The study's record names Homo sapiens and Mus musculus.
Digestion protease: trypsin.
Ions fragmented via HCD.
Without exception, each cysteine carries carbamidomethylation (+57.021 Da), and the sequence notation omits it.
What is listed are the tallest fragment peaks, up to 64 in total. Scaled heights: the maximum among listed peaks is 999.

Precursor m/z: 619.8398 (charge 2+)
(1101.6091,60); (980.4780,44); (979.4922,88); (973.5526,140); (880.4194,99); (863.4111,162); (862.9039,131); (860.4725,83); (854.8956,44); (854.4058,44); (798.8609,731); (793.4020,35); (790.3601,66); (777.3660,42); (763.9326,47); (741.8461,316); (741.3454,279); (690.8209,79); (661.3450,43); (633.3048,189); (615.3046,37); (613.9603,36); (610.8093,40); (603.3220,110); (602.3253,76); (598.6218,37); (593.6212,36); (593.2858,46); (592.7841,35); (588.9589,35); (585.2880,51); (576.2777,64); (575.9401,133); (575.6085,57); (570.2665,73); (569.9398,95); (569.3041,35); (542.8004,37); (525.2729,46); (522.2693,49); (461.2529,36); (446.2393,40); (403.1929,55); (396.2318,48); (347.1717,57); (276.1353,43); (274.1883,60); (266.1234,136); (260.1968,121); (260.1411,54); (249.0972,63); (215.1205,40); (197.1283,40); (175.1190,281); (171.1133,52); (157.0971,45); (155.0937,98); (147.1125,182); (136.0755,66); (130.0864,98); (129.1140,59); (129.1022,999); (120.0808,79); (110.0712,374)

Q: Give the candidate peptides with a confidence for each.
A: HQLEDVTGVLK 99%

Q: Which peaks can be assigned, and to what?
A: {"147.1125": "y1", "260.1968": "y2", "860.4725": "y8", "973.5526": "y9", "1101.6091": "y10", "266.1234": "b2", "880.4194": "b8", "979.4922": "b9", "129.1022": "y1-H2O", "130.0864": "y1-NH3", "542.8004": "y10-NH3²⁺", "249.0972": "b2-NH3", "403.1929": "b7-H2O²⁺", "110.0712": "imm H"}

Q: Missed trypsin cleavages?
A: No site was missed.

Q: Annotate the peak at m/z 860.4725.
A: That's y8 at m/z 860.4725, in other words the last 8 residues (EDVTGVLK), charge 1+.